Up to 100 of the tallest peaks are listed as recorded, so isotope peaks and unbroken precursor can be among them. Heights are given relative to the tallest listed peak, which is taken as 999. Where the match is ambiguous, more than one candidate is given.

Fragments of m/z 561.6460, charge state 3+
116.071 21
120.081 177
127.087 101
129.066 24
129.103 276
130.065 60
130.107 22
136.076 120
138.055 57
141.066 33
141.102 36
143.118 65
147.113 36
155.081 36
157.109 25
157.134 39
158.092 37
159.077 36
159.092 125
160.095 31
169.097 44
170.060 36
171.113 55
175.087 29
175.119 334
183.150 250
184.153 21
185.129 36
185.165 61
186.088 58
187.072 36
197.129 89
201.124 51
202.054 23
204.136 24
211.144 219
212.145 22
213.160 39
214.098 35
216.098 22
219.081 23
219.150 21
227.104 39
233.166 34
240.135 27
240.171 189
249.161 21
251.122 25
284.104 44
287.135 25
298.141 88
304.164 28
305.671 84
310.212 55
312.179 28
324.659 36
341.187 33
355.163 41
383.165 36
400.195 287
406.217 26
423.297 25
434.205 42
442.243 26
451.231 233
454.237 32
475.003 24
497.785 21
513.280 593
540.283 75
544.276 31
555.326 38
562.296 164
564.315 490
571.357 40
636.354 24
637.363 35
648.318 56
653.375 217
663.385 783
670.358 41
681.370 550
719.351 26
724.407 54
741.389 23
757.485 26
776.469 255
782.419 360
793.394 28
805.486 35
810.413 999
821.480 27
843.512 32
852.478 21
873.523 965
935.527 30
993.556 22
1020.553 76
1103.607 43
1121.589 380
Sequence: RQDLPAEPLVLFER [99%]
Formula: C76H123N21O22 | Calculated mass: 1681.9152 Da | Error: +0.6 ppm | Backbone bonds with an ion: 11 of 13 | Protein: Pyridoxine/pyridoxamine 5'-phosphate oxidase (pdxH, A0A156TSK2) | Position in protein: 29-42 | Residues the ladder does not order: R1-D3
Ion assignments:
810.413,b7
873.523,y7
663.385,y5
513.280,b4
681.370,b6
564.315,y4
782.419,a7
175.119,y1
400.195,b3
776.469,y6
183.150,int. LP-CO
451.231,y3
211.144,int. LP
653.375,a6
120.081,imm(F)
298.141,int. PAE
305.671,b5++
1020.553,b9
185.165,int. LV-CO
310.212,int. PLV
169.097,int. PA
434.205,y3-NH3
227.104,int. EP
213.160,int. LV
158.092,y1-NH3
141.102,int. PA-CO
383.165,b3-NH3
341.187,b6++
454.237,b8++
793.394,b7-NH3
304.164,y2
287.135,y2-NH3
157.109,y1-H2O
423.297,int. PLVL
184.153,int. LP-CO M+1

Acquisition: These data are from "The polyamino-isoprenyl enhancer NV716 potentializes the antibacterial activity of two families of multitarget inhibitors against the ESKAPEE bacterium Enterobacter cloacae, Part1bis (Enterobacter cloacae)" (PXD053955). Biological source: Enterobacter cloacae. Enzyme: trypsin. Analysis was carried out on Q Exactive Plus. Charge deconvolution was applied to those fragments whose charge was readable.